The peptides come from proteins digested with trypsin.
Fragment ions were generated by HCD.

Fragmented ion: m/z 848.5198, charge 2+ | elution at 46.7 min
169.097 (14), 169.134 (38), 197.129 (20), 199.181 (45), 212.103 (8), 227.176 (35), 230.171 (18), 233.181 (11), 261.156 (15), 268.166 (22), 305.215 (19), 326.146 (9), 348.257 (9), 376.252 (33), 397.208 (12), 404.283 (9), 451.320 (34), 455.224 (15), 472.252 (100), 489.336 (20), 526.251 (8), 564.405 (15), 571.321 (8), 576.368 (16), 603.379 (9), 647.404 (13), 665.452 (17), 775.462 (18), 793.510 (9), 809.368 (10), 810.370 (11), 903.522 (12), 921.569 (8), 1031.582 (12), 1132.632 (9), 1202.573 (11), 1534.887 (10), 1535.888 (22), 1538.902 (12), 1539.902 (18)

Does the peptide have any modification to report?
Yes. Modification entry: a TMTpro tag on the N-terminus and a TMTpro tag on K10.

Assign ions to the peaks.
m/z 451.32: y1
m/z 564.41: y2
m/z 665.45: y3
m/z 793.51: y4
m/z 921.57: y5
m/z 376.25: b1
m/z 489.34: b2
m/z 576.37: b3
m/z 647.40: b4
m/z 775.46: b5
m/z 903.52: b6
m/z 1031.58: b7
m/z 1132.63: b8
m/z 348.26: a1
m/z 305.22: intact tag

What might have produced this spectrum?
1. (tmtpro)-ALSAQQQTLK(tmtpro) (near certain)

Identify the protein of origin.
Spermatogenesis-associated protein 20 (SPATA20, Q8TB22, Homo sapiens), residues 693 to 702.

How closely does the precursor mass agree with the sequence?
Compared with the calculated m/z (848.5161), the error amounts to +4.4 ppm.